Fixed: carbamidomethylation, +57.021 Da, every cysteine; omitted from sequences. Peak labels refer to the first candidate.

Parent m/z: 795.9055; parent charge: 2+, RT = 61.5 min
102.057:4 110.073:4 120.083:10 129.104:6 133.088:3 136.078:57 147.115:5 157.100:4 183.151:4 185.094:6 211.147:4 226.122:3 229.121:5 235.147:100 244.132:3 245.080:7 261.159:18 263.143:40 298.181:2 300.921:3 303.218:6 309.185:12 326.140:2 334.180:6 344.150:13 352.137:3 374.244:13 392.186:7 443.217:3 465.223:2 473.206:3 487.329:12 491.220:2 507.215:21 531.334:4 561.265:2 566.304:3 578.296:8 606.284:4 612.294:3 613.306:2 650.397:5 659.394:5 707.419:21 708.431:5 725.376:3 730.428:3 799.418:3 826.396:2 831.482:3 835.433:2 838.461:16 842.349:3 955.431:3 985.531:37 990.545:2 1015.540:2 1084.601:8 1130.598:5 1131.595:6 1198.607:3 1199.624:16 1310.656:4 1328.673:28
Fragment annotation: 102.057 -> Imm-E; 120.083 -> Imm-F; 129.104 -> y1-H2O; 136.078 -> Imm-Y; 147.115 -> y1; 229.121 -> internal VE; 235.147 -> a2; 244.132 -> y2-NH3; 245.080 -> internal ED; 261.159 -> y2; 263.143 -> b2; 326.140 -> internal VED-H2O; 334.180 -> internal GYL; 344.150 -> internal VED; 352.137 -> internal MGY; 374.244 -> y3; 392.186 -> b3; 443.217 -> internal VEDV; 465.223 -> internal MGYL; 487.329 -> y4; 491.220 -> internal EDVF; 507.215 -> b4; 606.284 -> b5; 650.397 -> y5; 707.419 -> y6; 838.461 -> y7; 985.531 -> y8; 1084.601 -> y9; 1199.624 -> y10; 1310.656 -> y11-H2O; 1328.673 -> y11
Top candidate: YVEDVFMGYLLNK
Estimated probability: 99%
Mods: none | Molecular formula: C75H111N15O21S | Calculated monoisotopic mass: 1589.7800 Da | Precursor error: +10.4 ppm | Matched intensity: 79% | Bond coverage: 11 of 12 | Order taken from the database: Y1-V2

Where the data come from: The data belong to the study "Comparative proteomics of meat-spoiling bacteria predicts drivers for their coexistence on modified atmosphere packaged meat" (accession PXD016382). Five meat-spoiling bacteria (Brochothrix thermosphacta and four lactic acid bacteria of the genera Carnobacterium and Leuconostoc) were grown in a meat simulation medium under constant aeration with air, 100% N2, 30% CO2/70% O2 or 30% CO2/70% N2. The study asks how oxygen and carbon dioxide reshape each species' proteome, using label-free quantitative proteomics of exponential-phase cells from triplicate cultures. Experimental condition: material: bacterial cells; medium: meat simulation medium; time: exponential growth phase. Protein digestion was performed with trypsin. Tandem mass spectra were obtained on Q Exactive HF-X by means of HCD fragmentation.